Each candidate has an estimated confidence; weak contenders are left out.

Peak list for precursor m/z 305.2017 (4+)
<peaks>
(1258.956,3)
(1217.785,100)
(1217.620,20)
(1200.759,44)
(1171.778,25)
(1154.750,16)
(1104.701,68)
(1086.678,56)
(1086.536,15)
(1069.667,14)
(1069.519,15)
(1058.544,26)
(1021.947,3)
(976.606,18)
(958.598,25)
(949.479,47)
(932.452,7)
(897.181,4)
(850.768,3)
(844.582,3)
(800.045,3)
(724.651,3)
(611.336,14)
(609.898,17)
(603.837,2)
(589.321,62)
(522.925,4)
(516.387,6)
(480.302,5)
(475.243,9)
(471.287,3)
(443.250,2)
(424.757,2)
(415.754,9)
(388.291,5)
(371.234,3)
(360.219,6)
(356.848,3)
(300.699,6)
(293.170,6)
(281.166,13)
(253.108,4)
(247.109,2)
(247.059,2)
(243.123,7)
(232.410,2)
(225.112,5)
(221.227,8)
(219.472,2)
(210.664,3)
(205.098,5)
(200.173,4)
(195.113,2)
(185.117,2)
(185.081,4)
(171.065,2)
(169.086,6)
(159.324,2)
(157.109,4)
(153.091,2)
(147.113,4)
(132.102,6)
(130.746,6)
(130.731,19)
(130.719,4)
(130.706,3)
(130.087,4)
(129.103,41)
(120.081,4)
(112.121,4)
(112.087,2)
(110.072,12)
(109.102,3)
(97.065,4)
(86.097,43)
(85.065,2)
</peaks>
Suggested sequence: RRFEIKKKL, very strong, 99%
Elemental formula: C56H100N18O12
Precursor mass error: +0.7 ppm
Share of listed intensity explained: 38%
Source protein: RNA polymerase-associated protein RTF1 homolog (RTF1, Q92541)
Species: Homo sapiens
Measured neutral mass: 1216.778 Da
Stretches of unproven order: F3-E4
Peak assignments: 86.097 imm. L/I; 112.087 imm. R-NH3; 120.081 imm. F; 132.102 y(1); 157.109 b(2)++; 300.699 precursor-H2O++++; 388.291 y(3); 415.754 b(6)++; 443.250 b(3)-NH3; 471.287 b(7)-NH3++; 516.387 y(4); 589.321 b(4); 958.598 b(7); 1069.667 b(8)-NH3; 1086.678 b(8); 1217.785 precursor

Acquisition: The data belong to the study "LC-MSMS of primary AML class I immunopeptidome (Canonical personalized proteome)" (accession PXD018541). Species: Homo sapiens. Conditions of this sample: material: xenograft tumor from NSG mouse; clinical group: acute myeloid leukemia; extract: MHC class I peptides. Digestion: none; peptides measured without protease treatment. Mass spectrometer used: Q Exactive HF.